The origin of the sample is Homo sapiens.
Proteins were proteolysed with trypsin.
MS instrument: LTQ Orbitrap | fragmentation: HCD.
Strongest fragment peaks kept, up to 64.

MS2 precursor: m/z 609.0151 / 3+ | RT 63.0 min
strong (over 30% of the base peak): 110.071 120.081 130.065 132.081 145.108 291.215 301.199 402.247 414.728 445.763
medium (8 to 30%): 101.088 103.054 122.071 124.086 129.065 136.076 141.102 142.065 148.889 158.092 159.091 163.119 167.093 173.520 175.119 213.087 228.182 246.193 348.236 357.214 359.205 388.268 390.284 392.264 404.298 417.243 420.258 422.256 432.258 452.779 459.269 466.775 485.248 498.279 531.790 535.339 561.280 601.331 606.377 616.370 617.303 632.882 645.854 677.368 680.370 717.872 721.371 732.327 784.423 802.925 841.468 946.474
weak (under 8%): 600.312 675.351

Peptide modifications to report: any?
Modified: yes (an iTRAQ 4-plex tag on the N-terminus, an iTRAQ 4-plex tag on K5 and an iTRAQ 4-plex tag on K13).

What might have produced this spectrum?
[iTRAQ4plex]-IMGDK[iTRAQ4plex]VASEALMK[iTRAQ4plex], 99%

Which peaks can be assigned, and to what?
291.22 = y1, 422.26 = y2, 535.34 = y3, 606.38 = y4, 632.88 = y9++, 784.42 = y12++, 561.28 = b4, 417.24 = b5++, 466.78 = b6++, 645.85 = b10++, 359.21 = y5-H2O++, 601.33 = b9-H2O++, 145.11 = tag ion

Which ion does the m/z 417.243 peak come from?
m/z 417.243 is labelled b5++, which refers to the first 5 residues (IMGDK), charge 2+.